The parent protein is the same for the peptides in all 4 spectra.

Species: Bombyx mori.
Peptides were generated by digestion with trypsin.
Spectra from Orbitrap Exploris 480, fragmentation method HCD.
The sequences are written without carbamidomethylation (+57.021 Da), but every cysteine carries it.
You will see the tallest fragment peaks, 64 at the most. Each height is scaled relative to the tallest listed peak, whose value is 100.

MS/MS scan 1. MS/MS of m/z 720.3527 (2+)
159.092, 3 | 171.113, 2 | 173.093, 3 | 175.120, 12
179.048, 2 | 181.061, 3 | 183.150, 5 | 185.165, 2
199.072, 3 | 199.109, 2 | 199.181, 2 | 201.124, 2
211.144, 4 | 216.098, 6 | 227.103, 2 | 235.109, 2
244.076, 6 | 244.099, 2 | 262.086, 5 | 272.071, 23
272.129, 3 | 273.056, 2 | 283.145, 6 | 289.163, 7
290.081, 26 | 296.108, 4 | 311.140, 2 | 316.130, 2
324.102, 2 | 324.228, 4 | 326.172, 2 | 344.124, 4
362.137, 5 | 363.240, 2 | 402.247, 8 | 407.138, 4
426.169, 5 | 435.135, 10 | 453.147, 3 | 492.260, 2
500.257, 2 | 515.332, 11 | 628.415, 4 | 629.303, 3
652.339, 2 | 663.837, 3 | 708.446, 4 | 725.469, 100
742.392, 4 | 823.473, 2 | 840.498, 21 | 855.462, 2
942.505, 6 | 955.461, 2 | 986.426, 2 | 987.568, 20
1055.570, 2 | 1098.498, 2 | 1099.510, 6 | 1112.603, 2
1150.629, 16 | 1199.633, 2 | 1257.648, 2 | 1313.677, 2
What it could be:
* ECYFDPILLNR (99%)
Peaks accounted for: 725.47: y6+, 290.08: b2+, 272.07: b2-H2O+, 840.50: y7+, 987.57: y8+, 1150.63: y9+, 175.12: y1+, 515.33: y4+, 435.14: b3-H2O+, 402.25: y3+, 289.16: y2+, 283.15: int YF-CO, 262.09: a2+, 426.17: int YFD, 183.15: int PI-CO, 708.45: y6-NH3+, 296.11: int CY-CO, 211.14: int PI, 628.42: y5+, 324.23: int PIL, 453.15: b3+, 324.10: int CY, 823.47: y7-NH3+, 363.24: y6++, 326.17: int DPI, 311.14: int YF
Another precursor seems to contribute: NELTNFENSGISLLETSHR [z=3] - 500.26: y4+, 629.30: y5+, 742.39: y6+, 942.51: y8+, 1112.60: y10+, 1313.68: y12+

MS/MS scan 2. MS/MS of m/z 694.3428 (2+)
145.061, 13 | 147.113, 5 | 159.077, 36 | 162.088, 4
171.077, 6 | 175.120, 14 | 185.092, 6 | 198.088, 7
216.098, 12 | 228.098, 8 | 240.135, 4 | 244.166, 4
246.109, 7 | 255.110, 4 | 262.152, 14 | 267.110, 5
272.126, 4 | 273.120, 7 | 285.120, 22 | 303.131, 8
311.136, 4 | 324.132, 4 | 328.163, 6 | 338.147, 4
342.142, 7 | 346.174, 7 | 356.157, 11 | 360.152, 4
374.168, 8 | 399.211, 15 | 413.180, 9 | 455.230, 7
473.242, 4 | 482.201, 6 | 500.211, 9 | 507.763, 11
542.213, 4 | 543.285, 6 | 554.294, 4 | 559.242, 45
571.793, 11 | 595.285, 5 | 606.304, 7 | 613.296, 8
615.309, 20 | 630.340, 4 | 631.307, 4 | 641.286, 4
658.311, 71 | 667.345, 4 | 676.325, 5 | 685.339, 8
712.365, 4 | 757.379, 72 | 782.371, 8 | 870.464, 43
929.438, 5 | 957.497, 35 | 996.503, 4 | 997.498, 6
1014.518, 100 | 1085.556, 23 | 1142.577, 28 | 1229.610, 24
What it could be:
* SASGAGSLVVCHSR (99%)
Peaks accounted for: 1014.52: y9+, 757.38: y6+, 658.31: y5+, 559.24: y4+, 870.46: y7+, 159.08: b2+, 957.50: y8+, 1142.58: y11+, 1229.61: y12+, 1085.56: y10+, 285.12: b4-H2O+, 615.31: y12++, 399.21: y3+, 262.15: y2+, 175.12: y1+, 145.06: int SG, 216.10: int ASG, 356.16: b5-H2O+, 571.79: y11++, 507.76: y9++, 500.21: b7-H2O+, 413.18: b6-H2O+, 303.13: b4+, 228.10: b3-H2O+, 685.34: parent-H2O++, 374.17: b5+, 613.30: b8-H2O+, 246.11: b3+, 346.17: a5+, 198.09: int ASG-H2O, 273.12: int SGAG, 606.30: y12-H2O++, 997.50: y9-NH3+, 543.29: y10++, 712.37: b9-H2O+, 996.50: y9-H2O+, 542.21: y4-NH3+, 641.29: y5-NH3+, 631.31: b8+

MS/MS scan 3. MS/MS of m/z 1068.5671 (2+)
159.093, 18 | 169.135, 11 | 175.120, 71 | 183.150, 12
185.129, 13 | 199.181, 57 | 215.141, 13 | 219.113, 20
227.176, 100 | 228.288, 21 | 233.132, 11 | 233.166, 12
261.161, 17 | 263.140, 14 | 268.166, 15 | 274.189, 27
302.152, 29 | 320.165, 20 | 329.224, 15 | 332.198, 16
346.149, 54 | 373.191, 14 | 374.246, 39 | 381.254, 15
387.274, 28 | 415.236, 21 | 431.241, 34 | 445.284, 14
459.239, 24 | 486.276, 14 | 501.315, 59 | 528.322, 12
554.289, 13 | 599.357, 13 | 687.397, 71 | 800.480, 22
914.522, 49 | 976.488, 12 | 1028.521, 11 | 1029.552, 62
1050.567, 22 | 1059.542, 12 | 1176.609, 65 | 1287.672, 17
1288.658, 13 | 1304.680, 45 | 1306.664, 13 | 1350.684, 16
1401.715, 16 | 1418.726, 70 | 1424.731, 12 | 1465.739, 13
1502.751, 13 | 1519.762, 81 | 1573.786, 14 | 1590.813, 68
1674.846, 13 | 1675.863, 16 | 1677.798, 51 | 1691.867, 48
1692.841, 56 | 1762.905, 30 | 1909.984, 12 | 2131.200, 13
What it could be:
* LLFATATNQFDNIWNLVR (99%)
Peaks accounted for: 227.18: b2+, 1519.76: y12+, 175.12: y1+, 687.40: y5+, 1418.73: y11+, 1590.81: y13+, 1176.61: y9+, 1029.55: y8+, 501.32: y4+, 199.18: a2+, 914.52: y7+, 1691.87: y14+, 1304.68: y10+, 374.25: b3+, 1762.91: y15+, 302.15: int FAT-H2O, 387.27: y3+, 274.19: y2+, 800.48: y6+, 320.17: int FAT, 219.11: int FA, 159.09: imm. W, 261.16: int LF, 1287.67: y10-NH3+, 1675.86: y14-NH3+ isotope, 332.20: int LFA, 1401.72: y11-NH3+, 445.28: b4+, 1573.79: y13-NH3+, 1502.75: y12-NH3+, 1674.85: y14-NH3+, 599.36: b6-H2O+, 1909.98: y16+, 528.32: b5-H2O+, 233.17: int LF-CO

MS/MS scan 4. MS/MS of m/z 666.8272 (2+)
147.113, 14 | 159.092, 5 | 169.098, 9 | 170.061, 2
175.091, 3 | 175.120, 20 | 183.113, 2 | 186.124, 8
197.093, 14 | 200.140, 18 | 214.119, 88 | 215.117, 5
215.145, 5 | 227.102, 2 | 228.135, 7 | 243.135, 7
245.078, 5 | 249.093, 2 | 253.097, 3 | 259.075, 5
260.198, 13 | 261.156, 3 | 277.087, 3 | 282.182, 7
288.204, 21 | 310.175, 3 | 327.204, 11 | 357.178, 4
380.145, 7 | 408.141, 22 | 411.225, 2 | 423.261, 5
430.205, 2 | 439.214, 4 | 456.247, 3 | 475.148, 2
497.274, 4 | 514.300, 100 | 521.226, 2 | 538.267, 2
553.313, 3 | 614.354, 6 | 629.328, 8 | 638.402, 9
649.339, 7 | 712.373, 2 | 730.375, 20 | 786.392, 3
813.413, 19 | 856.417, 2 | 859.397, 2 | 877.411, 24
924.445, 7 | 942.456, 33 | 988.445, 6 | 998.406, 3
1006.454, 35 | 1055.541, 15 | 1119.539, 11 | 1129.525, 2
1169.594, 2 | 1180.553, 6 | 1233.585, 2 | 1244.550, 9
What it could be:
* VNIEM[Oxidation]TDPEIR (99%)
Peaks accounted for: 514.30: y4+, 214.12: b2+, 1006.45: y8+, 942.46: y8-CH4SO+, 877.41: y7+, 288.20: y2+, 175.12: y1+, 730.38: y6+, 813.41: y7-CH4SO+, 200.14: int NI-CO, 1055.54: y9-CH4SO+, 197.09: b2-NH3+, 1119.54: y9+, 327.20: b3+, 186.12: a2+, 629.33: y5+, 243.14: int IE, 228.14: int NI, 988.45: y8-H2O+, 259.08: int EM[Oxidation]-H2O, 439.21: y7++, 497.27: y4-NH3+, 357.18: y6-NH3++, 277.09: int EM[Oxidation], 456.25: b4+, 310.18: b3-NH3+, 859.40: y7-H2O+, 227.10: int PE, 430.21: y7-H2O++, 1233.59: y10+, 249.09: int M[Oxidation]T

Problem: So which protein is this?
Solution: Uncharacterized protein (A0A8R1WMI8).

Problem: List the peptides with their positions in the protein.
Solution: ECYFDPILLNR (31-41), VNIEMTDPEIR (329-339), LLFATATNQFDNIWNLVR (599-616), SASGAGSLVVCHSR (704-717).

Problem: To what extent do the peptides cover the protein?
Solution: 6% of the sequence (54 out of 831 residues).